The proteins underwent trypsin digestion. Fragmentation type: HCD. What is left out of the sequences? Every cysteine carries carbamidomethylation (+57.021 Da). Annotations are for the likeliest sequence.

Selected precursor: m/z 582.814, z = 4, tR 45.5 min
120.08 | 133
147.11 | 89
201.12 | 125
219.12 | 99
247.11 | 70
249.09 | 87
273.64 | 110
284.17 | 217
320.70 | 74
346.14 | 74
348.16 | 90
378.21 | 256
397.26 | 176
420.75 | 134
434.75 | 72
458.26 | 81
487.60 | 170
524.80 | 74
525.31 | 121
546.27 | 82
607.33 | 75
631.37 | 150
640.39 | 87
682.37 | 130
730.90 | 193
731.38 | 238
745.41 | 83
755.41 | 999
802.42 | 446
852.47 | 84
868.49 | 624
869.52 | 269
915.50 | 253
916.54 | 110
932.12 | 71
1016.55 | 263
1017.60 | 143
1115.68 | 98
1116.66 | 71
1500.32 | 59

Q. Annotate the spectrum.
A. 147.11 is y1, 284.17 is y2, 397.26 is y3, 631.37 is y5, 745.41 is y6, 802.42 is y7, 915.50 is y8, 458.26 is y8^2, 1016.55 is y9, 487.60 is y13^3, 320.70 is b5^2, 755.41 is b6, 378.21 is b6^2, 868.49 is b7, 434.75 is b7^2, 524.80 is b9-H2O^2, 201.12 is internal VT, 219.12 is internal M[+15.9949]V-CO, 247.11 is internal M[+15.9949]V, 249.09 is internal TM[+15.9949], 346.14 is internal PTM[+15.9949], 348.16 is internal TM[+15.9949]V, 546.27 is internal PTM[+15.9949]VT, 120.08 is Imm-F

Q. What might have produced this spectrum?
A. LQRIEDLPTM[+15.9949]VTLGNSFLHK - 99%

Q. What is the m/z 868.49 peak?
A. The peak at m/z 868.49 is b7: the first 7 residues (LQRIEDL), charge 1+.

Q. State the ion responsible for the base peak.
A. The identity of the m/z 755.41 peak is b6: the first 6 residues (LQRIED), charge 1+.

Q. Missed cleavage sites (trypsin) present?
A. Missed cleavages: 1; C-terminal to R3.

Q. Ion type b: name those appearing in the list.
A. b5, b6 and b7.